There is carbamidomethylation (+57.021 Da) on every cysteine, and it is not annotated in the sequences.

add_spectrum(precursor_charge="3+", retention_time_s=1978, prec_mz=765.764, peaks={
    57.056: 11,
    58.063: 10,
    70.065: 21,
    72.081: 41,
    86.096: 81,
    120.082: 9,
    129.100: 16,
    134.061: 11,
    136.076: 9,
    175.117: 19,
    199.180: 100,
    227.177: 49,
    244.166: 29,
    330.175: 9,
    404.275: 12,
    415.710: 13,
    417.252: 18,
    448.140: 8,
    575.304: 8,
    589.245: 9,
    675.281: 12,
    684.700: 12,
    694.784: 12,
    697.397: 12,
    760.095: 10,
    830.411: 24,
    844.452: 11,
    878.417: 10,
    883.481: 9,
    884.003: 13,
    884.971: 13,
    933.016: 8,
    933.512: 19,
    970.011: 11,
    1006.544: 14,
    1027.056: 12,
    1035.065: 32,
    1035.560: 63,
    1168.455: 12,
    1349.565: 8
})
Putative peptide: LIGFVDQLAVHFSQVGNLIPK
Match confidence: high
Runners-up: none in contention
PTMs: none | Chemical formula: C108H171N27O28 | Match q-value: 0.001 | Protein match: Dynein axonemal intermediate chain 1 (DNAI1, A0A9L0SDC8) | Protein positions: 87-107 | Residues the ladder does not order: D6-L18, P20-K21
Ions assigned:
| m/z | ion |
|---|---|
| 70.065 | imm P |
| 72.081 | imm V |
| 86.096 | imm L/I |
| 120.082 | imm F |
| 129.100 | y1-H2O |
| 199.180 | a2 |
| 227.177 | b2 |
| 244.166 | y2 |
| 417.252 | internal-IGFV |
| 760.095 | parent-NH3³⁺ |
| 883.481 | y16²⁺ |
| 933.016 | y17²⁺ |
| 970.011 | b18²⁺ |
| 1006.544 | y18²⁺ |
| 1035.065 | y19²⁺ |
| 1035.560 | y19²⁺ 13C |

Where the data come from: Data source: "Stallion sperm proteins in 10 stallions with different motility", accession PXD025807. The sample analysed here came from Equus caballus. Sample details: material: spermatozoa; method: reversed-phase UHPLC, positive ESI, Q-TOF, auto MS/MS, label-free. Protease: trypsin. Fragmentation technique: CID.